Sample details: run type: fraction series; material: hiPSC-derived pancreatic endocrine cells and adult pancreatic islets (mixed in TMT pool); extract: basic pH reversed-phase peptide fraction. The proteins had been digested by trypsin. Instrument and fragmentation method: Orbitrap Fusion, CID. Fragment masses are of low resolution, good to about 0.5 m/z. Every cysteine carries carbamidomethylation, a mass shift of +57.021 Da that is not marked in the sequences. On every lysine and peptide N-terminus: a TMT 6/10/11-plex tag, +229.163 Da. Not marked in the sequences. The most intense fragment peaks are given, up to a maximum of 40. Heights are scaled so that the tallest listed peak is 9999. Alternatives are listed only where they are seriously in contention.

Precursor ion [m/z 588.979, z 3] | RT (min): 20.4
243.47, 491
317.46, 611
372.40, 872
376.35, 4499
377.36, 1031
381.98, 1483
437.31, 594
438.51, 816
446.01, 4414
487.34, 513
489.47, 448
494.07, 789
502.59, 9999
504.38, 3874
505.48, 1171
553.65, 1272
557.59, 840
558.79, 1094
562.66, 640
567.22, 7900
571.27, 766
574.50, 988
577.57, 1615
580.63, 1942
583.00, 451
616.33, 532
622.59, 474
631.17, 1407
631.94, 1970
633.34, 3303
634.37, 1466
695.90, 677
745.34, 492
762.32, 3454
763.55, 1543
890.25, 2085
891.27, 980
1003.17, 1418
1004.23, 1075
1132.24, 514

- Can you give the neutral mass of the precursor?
  Neutral mass: 1763.915 Da; formula: (m/z − 1.00728) × 3.

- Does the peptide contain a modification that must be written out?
  Yes, it carries oxidation on M1.

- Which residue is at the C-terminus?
  Residue: lysine (K).

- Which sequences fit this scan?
  M(+15.99)EQQQLEEQK
Estimated confidence: 99%
Alternatives: none close

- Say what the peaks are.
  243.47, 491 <?>
317.46, 611 <?>
372.40, 872 <?>
376.35, 4499 <y1>
377.36, 1031 <y1 M+1>
381.98, 1483 <y4²⁺ or b4²⁺>
437.31, 594 <?>
438.51, 816 <y5²⁺>
446.01, 4414 <b5²⁺>
487.34, 513 <y2-NH3>
489.47, 448 <?>
494.07, 789 <?>
502.59, 9999 <y6²⁺ or b6²⁺>
504.38, 3874 <y2>
505.48, 1171 <y2 M+1>
553.65, 1272 <?>
557.59, 840 <?>
558.79, 1094 <?>
562.66, 640 <?>
567.22, 7900 <b7²⁺>
571.27, 766 <?>
574.50, 988 <?>
577.57, 1615 <?>
580.63, 1942 <?>
583.00, 451 <prec-H2O³⁺>
616.33, 532 <?>
622.59, 474 <?>
631.17, 1407 <b8²⁺>
631.94, 1970 <?>
633.34, 3303 <y3>
634.37, 1466 <?>
695.90, 677 <?>
745.34, 492 <?>
762.32, 3454 <y4 or b4>
763.55, 1543 <?>
890.25, 2085 <b5>
891.27, 980 <b5 M+1>
1003.17, 1418 <?>
1004.23, 1075 <?>
1132.24, 514 <?>

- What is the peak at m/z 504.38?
  At m/z 504.38 the ion is y2, which denotes the last 2 residues (QK), charge 1+.

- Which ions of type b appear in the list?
  b5, b7 and b8.

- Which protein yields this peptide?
  Lymphoid-specific helicase (HELLS, Q9NRZ9), residues 86 to 95.